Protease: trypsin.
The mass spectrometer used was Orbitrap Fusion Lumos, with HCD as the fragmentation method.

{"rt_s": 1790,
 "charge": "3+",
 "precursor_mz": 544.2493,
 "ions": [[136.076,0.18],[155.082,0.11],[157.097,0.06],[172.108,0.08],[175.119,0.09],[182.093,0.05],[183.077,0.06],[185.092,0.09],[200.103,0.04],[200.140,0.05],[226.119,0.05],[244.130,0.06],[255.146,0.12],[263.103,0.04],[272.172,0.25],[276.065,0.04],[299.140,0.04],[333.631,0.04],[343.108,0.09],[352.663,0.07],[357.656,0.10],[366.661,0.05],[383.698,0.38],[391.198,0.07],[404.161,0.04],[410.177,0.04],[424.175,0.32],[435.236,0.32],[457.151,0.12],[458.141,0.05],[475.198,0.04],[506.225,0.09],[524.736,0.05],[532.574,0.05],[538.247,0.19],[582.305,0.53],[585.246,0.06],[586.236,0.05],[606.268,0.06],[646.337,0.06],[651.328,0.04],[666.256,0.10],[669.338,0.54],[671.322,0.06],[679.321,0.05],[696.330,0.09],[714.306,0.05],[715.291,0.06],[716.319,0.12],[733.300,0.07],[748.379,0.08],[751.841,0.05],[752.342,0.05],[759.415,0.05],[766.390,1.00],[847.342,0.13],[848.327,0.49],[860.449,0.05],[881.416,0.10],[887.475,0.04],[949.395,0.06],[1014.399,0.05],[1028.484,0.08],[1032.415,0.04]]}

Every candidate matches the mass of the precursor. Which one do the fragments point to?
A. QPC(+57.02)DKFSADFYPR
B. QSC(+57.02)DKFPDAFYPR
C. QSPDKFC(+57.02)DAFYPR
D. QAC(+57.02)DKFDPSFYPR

Final answer: D, QAC(+57.02)DKFDPSFYPR.

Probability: 99%
Assignments: immonium Y (136.076), int PS-CO (157.097), a2+ (172.108), y1+ (175.119), b2-H2O+ (182.093), b2-NH3+ (183.077), int PS (185.092), b2+ (200.103), int DK (244.130), y2-NH3+ (255.146), int FD (263.103), y2+ (272.172), int C(+57.02)D (276.065), b3-NH3+ (343.108), b6-H2O++ (366.661), y6++ (383.698), int DKF (391.198), int C(+57.02)DK (404.161), b7-H2O++ (424.175), y3+ (435.236), b4-H2O+ (457.151), int AC(+57.02)DK (475.198), int DKFD (506.225), precursor-H2O+++ (538.247), y4+ (582.305), b5-H2O+ (585.246), b5-NH3+ (586.236), y5-H2O+ (651.328), y5+ (669.338), y11++ (716.319), b6-NH3+ (733.300), y6-H2O+ (748.379), y12++ (751.841), y12++ M+1 (752.342), y6+ (766.390), b7-H2O+ (847.342), b7-NH3+ (848.327), y7+ (881.416), y8+ (1028.484), b9-NH3+ (1032.415)